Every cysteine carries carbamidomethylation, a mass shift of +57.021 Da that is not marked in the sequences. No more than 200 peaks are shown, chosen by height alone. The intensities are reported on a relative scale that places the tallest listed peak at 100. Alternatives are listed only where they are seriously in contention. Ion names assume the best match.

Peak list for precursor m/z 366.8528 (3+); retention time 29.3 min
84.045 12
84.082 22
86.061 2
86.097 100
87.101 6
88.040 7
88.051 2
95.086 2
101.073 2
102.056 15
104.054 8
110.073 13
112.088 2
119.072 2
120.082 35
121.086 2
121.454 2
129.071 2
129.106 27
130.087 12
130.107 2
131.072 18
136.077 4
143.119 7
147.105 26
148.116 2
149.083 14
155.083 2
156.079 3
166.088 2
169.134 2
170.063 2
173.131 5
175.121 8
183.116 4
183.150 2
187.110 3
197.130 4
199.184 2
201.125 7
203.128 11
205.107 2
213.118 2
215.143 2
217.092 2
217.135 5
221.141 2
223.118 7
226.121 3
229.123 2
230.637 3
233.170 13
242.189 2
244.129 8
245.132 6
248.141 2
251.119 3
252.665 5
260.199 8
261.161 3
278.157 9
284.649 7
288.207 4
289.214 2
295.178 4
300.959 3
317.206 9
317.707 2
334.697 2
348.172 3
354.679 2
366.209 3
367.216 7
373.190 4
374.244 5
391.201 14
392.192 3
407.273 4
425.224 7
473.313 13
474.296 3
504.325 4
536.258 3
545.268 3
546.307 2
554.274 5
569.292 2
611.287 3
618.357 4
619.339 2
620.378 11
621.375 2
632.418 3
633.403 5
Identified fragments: 278.157 -> y2; 425.224 -> y3; 213.118 -> y3++; 554.274 -> y4; 611.287 -> y5; 354.679 -> y6++; 244.129 -> b2; 391.201 -> b3; 545.268 -> b5; 130.087 -> y1-NH3; 536.258 -> y4-H2O; 226.121 -> b2-H2O; 373.190 -> b3-H2O; 88.040 -> a1; 84.045 -> E-H2O immonium; 84.082 -> K-NH3 immonium; 102.056 -> E immonium; 104.054 -> M immonium; 120.082 -> F immonium; 121.086 -> F immonium 13C
Sequence: DKFPGEFMK
Match probability: 99%
Not ruled out: none
Calculated monoisotopic mass: 1097.5216 Da
Cleavages seen: 6 of 8
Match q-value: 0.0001
Source protein: FACT complex subunit SPT16 (SUPT16H, Q9Y5B9)
Protein positions: 140-148
Organism: Homo sapiens
Observed mass: 1097.537 Da
Stretches of unproven order: D1-K2, M8-K9

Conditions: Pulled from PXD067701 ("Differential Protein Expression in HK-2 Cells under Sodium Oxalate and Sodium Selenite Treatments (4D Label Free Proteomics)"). Species of origin: Homo sapiens. Experimental condition: strain: HK-2; material: cells. Protease used: trypsin. The mass spectrometer used was Q Exactive, with HCD as the fragmentation method.